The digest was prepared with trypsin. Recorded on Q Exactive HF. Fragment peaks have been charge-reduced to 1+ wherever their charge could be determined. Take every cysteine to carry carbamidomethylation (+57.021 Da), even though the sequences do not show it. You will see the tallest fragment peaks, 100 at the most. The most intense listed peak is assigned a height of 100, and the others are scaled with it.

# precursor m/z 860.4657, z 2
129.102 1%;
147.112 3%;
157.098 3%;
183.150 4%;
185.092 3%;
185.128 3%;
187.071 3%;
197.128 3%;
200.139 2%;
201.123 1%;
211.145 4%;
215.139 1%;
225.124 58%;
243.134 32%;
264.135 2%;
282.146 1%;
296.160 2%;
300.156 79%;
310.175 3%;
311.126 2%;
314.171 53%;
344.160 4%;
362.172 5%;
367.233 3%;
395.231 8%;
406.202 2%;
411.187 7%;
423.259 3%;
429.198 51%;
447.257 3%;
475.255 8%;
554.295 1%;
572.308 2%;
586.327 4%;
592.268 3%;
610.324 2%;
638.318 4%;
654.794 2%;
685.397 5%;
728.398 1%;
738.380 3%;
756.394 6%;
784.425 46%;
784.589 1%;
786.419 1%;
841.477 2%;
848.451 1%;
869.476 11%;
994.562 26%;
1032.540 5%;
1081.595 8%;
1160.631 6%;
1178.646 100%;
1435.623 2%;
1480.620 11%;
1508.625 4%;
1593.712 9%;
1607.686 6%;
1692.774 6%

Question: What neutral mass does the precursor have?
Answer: M = (m/z − 1.00728) × 2 = 1718.917 Da.

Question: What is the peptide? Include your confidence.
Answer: (ac)-SIADIPSPLPTYLYK
Certainty: 99%

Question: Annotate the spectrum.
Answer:
147.112  y1 +K
310.175  y2 +Y
423.259  y3 +L
586.327  y4 +Y
784.425  y6 +PT
994.562  y8 +PL
1081.595  y9 +S
1178.646  y10 +P
243.134  b2 +(ac)-SI
314.171  b3 +A
429.198  b4 +D
129.102  y1-H2O
1160.631  y10-H2O
225.124  b2-H2O
296.160  b3-H2O
411.187  b4-H2O
215.139  a2
157.098  PS-CO internal
183.150  IP-CO internal
185.092  PS internal
185.128  IA internal
187.071  AD internal
211.145  IP internal
264.135  PSP-H2O internal
282.146  PSP internal
300.156  IAD internal
344.160  PTY-H2O internal
362.172  PTY internal
395.231  IPSP internal
475.255  LPTY internal
572.308  PLPTY internal
638.318  PTYLY internal
685.397  PLPTYL internal

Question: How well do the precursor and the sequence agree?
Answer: Expected m/z 860.4638; deviation +2.2 ppm.

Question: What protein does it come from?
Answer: DUF952 domain-containing protein (BJF96_g2654, A0A2J8EZP4), residues 2 to 16.

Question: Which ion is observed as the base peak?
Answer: The peak at m/z 1178.646 is assigned to y10, which represents the last 10 residues (PSPLPTYLYK), charge 1+.